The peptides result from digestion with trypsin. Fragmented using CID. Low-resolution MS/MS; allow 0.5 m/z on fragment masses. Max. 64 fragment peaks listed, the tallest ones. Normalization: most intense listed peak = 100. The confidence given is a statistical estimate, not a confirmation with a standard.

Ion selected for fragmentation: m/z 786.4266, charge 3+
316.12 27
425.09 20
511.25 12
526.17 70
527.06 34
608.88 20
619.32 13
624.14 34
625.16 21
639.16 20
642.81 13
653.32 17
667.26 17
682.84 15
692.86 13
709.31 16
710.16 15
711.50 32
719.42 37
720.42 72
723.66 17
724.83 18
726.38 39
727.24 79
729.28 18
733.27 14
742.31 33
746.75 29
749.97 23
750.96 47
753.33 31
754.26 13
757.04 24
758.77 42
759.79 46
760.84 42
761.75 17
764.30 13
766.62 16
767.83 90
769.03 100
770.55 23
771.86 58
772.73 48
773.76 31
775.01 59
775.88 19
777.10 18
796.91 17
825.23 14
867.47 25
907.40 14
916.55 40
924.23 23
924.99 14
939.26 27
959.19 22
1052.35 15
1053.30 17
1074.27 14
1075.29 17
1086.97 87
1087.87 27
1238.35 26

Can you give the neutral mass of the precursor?
Applying (m/z − 1.00728) × 3 yields 2356.258 Da.

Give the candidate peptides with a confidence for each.
- ANPDIIPSVLTLALNDAITYDK [high]

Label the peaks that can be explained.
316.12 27 n/a
425.09 20 y(3)
511.25 12 b(5)
526.17 70 y(4)
527.06 34 n/a
608.88 20 b(12)-H2O^2+
619.32 13 n/a
624.14 34 b(6)
625.16 21 n/a
639.16 20 y(5)
642.81 13 n/a
653.32 17 b(13)^2+
667.26 17 n/a
682.84 15 n/a
692.86 13 n/a
709.31 16 n/a
710.16 15 n/a
711.50 32 n/a
719.42 37 n/a
720.42 72 n/a
723.66 17 n/a
724.83 18 n/a
726.38 39 y(13)^2+
727.24 79 n/a
729.28 18 n/a
733.27 14 n/a
742.31 33 n/a
746.75 29 n/a
749.97 23 n/a
750.96 47 n/a
753.33 31 n/a
754.26 13 n/a
757.04 24 n/a
758.77 42 n/a
759.79 46 n/a
760.84 42 n/a
761.75 17 n/a
764.30 13 n/a
766.62 16 n/a
767.83 90 n/a
769.03 100 n/a
770.55 23 n/a
771.86 58 n/a
772.73 48 n/a
773.76 31 n/a
775.01 59 n/a
775.88 19 n/a
777.10 18 n/a
796.91 17 n/a
825.23 14 y(7)
867.47 25 y(16)^2+
907.40 14 b(9)
916.55 40 b(18)^2+
924.23 23 y(17)^2+
924.99 14 n/a
939.26 27 y(8)
959.19 22 n/a
1052.35 15 y(9)
1053.30 17 n/a
1074.27 14 n/a
1075.29 17 n/a
1086.97 87 y(20)^2+
1087.87 27 n/a
1238.35 26 n/a

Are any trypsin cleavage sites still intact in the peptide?
No missed cleavages.